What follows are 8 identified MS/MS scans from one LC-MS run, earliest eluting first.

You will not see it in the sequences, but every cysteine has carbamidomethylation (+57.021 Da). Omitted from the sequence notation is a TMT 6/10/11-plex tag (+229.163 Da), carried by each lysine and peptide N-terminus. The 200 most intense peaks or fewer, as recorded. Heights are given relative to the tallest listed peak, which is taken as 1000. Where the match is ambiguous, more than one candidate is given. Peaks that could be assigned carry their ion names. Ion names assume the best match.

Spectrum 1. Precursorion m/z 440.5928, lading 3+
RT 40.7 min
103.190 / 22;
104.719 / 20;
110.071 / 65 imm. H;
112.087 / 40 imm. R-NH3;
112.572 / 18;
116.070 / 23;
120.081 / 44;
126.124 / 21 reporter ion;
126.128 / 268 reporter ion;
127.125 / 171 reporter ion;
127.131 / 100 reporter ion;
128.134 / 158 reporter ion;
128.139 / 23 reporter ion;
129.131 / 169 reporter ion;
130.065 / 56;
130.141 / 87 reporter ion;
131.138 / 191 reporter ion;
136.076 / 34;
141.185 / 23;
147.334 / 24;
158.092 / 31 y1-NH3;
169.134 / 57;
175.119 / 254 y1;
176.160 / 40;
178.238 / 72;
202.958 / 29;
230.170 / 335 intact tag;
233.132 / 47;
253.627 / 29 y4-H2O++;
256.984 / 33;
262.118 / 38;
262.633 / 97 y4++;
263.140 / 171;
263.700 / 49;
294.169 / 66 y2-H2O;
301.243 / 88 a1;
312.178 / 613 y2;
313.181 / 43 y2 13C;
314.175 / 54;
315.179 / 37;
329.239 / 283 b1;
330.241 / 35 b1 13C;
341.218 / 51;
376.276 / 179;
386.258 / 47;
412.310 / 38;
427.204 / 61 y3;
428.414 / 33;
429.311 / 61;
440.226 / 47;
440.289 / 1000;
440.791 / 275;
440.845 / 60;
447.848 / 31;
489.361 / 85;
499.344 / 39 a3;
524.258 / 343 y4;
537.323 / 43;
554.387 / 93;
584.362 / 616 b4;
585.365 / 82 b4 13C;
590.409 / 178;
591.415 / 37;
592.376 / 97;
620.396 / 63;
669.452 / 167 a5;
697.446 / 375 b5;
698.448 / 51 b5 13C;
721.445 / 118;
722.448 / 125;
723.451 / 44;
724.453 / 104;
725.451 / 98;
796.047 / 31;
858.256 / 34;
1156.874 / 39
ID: VPTGLVPDHR
Confidence: very high
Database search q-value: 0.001
From protein: Caspase recruitment domain-containing protein (MAVS, A0ABI8AKZ1)
Precursor neutral mass: 1318.757 Da

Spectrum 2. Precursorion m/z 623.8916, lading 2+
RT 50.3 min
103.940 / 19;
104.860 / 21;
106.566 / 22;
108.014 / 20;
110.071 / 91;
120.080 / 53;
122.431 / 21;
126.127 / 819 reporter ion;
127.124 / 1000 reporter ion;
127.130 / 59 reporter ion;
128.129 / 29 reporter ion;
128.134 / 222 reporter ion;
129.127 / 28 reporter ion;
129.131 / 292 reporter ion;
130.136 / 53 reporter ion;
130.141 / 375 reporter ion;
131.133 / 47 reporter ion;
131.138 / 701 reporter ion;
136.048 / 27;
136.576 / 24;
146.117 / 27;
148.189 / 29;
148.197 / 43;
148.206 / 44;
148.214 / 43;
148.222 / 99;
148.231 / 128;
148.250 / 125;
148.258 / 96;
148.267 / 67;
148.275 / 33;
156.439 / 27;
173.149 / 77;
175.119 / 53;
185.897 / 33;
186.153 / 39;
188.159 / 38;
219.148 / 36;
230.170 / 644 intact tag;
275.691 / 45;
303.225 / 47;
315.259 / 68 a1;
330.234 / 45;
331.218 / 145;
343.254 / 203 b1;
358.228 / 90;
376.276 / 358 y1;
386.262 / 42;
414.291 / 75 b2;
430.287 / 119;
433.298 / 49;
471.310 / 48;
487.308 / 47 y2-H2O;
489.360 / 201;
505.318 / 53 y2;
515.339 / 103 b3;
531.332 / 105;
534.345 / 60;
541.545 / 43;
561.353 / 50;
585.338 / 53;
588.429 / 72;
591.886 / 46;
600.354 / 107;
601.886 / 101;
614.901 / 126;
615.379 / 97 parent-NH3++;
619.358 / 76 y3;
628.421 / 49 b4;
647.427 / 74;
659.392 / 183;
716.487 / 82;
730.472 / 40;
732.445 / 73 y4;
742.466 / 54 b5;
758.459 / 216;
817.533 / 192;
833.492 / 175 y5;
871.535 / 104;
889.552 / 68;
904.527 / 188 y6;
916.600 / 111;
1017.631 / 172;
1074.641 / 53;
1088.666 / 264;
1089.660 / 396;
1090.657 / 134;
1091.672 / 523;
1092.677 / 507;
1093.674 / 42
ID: LATLNEK
Confidence: very high
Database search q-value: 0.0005
From protein: BRICK1 subunit of SCAR/WAVE actin nucleating complex (BRK1, A0ABI7WZC4)
Precursor neutral mass: 1245.769 Da

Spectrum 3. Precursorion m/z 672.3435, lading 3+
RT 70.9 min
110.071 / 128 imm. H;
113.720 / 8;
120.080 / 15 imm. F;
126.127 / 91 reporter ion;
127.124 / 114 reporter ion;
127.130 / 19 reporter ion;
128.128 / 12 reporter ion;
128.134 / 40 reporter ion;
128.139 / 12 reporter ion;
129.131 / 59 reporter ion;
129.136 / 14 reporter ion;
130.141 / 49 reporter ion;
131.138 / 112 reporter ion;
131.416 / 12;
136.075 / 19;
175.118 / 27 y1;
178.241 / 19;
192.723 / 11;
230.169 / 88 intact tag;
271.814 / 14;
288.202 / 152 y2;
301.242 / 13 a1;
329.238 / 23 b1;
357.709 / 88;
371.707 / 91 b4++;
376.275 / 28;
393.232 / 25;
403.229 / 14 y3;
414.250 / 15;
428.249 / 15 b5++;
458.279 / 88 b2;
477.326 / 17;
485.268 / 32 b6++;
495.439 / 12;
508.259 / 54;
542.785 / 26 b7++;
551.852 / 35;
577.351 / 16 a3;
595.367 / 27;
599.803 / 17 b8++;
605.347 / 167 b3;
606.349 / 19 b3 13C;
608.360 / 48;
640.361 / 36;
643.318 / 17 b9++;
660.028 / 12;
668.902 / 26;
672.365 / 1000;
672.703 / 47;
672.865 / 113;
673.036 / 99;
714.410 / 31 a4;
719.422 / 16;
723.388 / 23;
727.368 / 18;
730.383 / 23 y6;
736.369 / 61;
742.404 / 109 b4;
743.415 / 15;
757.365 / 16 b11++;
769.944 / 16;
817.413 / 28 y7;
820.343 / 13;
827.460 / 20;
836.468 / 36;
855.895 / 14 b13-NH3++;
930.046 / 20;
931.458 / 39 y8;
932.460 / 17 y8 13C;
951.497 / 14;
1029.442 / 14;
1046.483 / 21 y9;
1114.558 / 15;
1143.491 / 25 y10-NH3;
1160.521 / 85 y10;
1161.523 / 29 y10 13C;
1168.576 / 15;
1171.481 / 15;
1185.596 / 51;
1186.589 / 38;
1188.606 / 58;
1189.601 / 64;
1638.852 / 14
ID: VEFHINDNSNNVDLR
Confidence: very high
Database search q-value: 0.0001
From protein: VWFA domain-containing protein (COL6A6, A0ABI7ZNB0)
Precursor neutral mass: 2014.009 Da

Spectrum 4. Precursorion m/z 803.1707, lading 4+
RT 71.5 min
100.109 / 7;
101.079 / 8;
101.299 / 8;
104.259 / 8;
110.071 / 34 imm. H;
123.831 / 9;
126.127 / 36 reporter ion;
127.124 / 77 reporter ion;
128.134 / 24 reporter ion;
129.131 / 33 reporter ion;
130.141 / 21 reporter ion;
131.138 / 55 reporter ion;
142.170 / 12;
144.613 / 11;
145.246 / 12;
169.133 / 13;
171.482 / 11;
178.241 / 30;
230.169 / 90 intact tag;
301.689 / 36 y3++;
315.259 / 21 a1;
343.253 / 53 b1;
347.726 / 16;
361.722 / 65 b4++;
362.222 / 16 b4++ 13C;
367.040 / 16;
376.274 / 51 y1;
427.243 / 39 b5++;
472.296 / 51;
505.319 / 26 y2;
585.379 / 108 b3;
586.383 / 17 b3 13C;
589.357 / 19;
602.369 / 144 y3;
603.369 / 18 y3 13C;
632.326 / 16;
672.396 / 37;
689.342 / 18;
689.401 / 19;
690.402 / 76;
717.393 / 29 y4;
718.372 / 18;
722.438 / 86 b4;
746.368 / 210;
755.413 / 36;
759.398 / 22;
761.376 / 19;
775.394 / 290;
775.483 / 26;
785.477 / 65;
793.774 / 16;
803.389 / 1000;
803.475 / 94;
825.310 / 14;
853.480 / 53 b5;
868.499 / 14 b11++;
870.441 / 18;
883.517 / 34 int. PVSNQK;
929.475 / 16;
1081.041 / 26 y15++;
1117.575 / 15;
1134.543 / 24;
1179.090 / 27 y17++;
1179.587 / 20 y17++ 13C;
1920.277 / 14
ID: ILEHMPVSNQKPDTDEAEDPEK
Confidence: high
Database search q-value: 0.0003
From protein: RNA helicase (DDX23, A0ABI8AK05)
Precursor neutral mass: 3208.654 Da

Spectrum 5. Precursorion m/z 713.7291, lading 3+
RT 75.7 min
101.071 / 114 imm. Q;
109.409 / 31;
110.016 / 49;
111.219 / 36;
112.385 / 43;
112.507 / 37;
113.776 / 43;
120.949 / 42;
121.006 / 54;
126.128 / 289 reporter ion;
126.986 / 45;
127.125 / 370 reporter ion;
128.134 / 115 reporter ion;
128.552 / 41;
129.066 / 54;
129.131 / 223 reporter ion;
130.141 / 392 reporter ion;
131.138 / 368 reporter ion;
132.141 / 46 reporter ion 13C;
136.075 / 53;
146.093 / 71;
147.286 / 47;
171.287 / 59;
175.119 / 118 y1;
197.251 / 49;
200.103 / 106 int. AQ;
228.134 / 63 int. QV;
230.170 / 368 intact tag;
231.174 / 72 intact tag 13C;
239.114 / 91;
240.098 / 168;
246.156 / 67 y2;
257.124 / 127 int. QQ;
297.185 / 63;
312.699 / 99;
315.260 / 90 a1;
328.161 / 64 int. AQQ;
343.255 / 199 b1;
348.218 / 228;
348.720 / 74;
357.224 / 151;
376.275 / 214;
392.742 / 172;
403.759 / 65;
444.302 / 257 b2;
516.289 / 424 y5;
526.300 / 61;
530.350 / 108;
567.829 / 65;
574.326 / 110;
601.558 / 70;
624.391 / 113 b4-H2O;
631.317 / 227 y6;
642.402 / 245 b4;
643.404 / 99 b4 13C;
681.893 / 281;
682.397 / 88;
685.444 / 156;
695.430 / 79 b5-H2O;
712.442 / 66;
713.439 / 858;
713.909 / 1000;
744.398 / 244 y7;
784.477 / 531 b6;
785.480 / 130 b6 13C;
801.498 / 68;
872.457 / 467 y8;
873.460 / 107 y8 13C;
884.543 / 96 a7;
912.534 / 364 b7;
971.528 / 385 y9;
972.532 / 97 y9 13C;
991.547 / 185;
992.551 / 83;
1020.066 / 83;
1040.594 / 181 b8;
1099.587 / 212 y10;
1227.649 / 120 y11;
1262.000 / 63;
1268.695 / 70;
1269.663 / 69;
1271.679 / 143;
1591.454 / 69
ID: ITPTAAQQQVQLDAQAAR
Confidence: very high
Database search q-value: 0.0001
From protein: Toll interacting protein (TOLLIP, A0ABI7W756)
Precursor neutral mass: 2138.165 Da

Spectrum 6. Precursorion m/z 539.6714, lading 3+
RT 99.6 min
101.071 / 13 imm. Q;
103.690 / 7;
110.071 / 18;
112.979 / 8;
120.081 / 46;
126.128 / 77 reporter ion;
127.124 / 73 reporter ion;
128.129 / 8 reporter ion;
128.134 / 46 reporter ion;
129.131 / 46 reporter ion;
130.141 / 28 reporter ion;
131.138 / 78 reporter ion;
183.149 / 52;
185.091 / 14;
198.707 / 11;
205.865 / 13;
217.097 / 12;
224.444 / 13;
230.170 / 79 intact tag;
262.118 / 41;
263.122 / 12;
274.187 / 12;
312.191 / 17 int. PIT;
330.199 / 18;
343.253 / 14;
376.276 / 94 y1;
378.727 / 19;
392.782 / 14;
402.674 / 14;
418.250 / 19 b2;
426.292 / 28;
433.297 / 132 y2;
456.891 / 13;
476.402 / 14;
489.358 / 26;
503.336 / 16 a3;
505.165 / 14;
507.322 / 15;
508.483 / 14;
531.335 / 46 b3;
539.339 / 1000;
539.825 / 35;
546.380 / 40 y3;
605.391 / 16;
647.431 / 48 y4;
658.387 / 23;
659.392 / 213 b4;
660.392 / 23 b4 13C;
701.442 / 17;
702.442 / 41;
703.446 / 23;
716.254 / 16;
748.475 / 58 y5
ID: TSLQPITTLGK
Confidence: very high
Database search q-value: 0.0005
From protein: Protein tyrosine kinase 7 (inactive) (PTK7, A0ABI8AJ83)
Precursor neutral mass: 1615.992 Da

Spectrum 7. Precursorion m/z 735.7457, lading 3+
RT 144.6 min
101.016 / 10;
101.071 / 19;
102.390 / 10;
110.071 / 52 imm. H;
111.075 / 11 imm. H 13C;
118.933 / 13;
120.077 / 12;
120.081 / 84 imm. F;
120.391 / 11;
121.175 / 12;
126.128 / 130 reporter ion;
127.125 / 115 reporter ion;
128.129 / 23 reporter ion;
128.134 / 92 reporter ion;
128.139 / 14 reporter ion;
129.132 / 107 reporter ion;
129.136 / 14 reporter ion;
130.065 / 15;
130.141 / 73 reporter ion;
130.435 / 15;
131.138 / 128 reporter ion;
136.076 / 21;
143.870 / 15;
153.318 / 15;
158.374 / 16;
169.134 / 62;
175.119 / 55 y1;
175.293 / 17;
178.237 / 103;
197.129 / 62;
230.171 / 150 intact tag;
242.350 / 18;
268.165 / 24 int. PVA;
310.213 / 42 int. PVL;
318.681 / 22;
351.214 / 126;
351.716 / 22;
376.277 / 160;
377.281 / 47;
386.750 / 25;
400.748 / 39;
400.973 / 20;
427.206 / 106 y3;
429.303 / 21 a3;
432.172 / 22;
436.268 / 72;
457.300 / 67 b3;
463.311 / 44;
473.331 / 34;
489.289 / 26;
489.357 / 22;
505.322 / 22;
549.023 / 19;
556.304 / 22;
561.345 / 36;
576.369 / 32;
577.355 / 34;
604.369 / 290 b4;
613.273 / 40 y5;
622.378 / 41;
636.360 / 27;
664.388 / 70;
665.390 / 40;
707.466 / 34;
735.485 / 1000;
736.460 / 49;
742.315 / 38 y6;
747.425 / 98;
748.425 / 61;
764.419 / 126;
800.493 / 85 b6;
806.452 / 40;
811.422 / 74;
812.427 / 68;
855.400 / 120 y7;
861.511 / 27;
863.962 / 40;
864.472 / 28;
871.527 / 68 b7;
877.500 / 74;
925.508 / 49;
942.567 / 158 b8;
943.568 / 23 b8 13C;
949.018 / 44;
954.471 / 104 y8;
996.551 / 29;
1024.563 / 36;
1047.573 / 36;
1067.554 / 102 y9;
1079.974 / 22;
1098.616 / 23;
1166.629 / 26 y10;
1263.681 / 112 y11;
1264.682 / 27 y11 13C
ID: GGLFPVAAPVLVIEADHDR
Confidence: very high
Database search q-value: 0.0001
From protein: Deoxynucleoside kinase domain-containing protein (TK2, A0ABI7W428)
Precursor neutral mass: 2204.215 Da

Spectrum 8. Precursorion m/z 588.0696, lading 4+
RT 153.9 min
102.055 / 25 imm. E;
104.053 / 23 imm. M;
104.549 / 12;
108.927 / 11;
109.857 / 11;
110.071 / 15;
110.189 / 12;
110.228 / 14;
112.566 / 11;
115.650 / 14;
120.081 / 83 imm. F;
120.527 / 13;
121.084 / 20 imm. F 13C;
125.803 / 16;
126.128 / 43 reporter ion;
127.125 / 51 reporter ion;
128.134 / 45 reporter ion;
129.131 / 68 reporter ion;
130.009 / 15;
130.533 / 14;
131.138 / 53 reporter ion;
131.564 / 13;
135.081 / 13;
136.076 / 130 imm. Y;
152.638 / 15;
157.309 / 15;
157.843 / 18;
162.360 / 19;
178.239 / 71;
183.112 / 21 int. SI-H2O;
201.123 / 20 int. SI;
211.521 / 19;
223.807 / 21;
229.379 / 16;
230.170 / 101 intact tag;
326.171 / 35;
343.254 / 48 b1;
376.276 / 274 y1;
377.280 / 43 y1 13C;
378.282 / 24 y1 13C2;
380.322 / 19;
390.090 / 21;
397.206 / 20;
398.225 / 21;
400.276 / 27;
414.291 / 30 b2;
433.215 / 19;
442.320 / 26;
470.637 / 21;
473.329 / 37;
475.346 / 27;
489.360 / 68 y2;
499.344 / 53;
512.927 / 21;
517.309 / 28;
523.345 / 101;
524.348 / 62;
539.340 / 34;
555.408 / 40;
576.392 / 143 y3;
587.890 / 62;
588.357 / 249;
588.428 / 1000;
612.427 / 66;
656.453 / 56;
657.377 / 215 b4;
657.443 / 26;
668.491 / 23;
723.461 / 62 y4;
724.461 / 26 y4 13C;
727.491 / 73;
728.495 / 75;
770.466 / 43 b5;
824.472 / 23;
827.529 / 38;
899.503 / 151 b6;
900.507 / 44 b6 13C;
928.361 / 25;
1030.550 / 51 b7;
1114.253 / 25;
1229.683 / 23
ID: IAQDLEMYGVNYFSIK
Confidence: very high
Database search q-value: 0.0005
From protein: FERM domain-containing protein (MSN, A0ABI7X2K5)
Precursor neutral mass: 2348.249 Da

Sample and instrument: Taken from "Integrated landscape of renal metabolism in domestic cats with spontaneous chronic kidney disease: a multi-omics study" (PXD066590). The sample was sourced from Felis catus. Conditions of this sample: material: kidney medulla. Digested with trypsin. Run on Orbitrap Fusion Lumos.